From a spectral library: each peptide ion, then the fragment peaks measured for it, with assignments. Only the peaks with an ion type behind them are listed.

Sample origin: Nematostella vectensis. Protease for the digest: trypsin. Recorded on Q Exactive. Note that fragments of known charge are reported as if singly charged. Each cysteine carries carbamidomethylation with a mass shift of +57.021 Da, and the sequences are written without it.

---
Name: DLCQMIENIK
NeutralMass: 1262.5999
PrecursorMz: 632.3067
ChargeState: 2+
msms:
- [88.040, 85, "a1"]
- [101.071, 107, "imm. Q"]
- [129.102, 315, "y1-18"]
- [130.086, 122, "y1-17"]
- [133.043, 754, "imm. C(cam)"]
- [147.113, 263, "y1"]
- [201.123, 999, "a2"]
- [228.134, 83, "NI internal"]
- [229.118, 256, "b2"]
- [260.197, 121, "y2"]
- [289.096, 401, "CQ internal"]
- [357.175, 124, "IEN internal"]
- [371.137, 96, "b3-18"]
- [374.239, 172, "y3"]
- [389.147, 145, "b3"]
- [420.135, 95, "CQM internal"]
- [485.273, 87, "y4-18"]
- [503.282, 337, "y4"]
- [509.247, 88, "y8-18(2+)"]
- [616.367, 372, "y5"]
- [747.406, 527, "y6"]
- [858.442, 245, "y7-17"]
- [875.466, 172, "y7"]
- [1018.477, 220, "y8-17"]
- [1035.495, 431, "y8"]
How sure: confident